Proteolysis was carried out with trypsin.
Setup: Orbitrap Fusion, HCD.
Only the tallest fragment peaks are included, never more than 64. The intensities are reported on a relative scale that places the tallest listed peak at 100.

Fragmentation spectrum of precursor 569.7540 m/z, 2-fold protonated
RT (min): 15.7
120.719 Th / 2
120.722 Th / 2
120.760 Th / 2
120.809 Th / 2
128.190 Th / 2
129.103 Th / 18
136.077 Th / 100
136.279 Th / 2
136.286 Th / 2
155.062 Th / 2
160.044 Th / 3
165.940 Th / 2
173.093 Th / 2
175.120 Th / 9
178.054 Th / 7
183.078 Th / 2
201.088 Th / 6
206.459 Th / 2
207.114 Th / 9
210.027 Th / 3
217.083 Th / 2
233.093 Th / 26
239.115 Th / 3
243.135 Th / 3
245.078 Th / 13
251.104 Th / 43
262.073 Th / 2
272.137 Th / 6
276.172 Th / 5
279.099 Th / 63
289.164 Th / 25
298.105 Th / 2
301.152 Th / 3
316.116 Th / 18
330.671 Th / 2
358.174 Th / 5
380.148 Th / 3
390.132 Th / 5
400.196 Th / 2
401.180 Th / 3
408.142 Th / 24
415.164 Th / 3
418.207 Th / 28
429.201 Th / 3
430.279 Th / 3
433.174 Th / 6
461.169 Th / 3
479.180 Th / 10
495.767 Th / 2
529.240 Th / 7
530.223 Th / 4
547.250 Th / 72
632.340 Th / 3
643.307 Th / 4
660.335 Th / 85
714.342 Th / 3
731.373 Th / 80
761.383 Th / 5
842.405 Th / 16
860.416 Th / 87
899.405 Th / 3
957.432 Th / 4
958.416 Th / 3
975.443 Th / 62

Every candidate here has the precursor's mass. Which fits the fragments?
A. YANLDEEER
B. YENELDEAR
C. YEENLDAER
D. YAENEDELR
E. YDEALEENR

Selected: E, YDEALEENR. The counts of b and y ions that match are 2 for A, 2 for B, 2 for C, 2 for D and 12 for E.

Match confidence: 99%
Peaks accounted for:
Imm-Y 136.077
y(7)+ 860.416
y(5)+ 660.335
y(6)+ 731.373
y(4)+ 547.250
b(2)+ 279.099
y(8)+ 975.443
a(2)+ 251.104
y(3)+ 418.207
y(2)+ 289.164
b(3)+ 408.142
int(DEA) 316.116
y(7)-H2O+ 842.405
int(DE) 245.078
b(4)+ 479.180
y(1)+ 175.120
y(4)-H2O+ 529.240
int(EA) 201.088
y(2)-NH3+ 272.137
b(3)-H2O+ 390.132
y(4)-NH3+ 530.223
y(5)-NH3+ 643.307
y(8)-H2O+ 957.432
y(3)-NH3+ 401.180
a(3)+ 380.148
b(4)-H2O+ 461.169
int(LE) 243.135
y(8)-NH3+ 958.416
y(6)-NH3+ 714.342
int(DEAL) 429.201
y(5)++ 330.671
int(EA-CO) 173.093
int(DEA-H2O) 298.105
int(EA-H2O) 183.078
int(DE-CO) 217.083
y(3)-H2O+ 400.196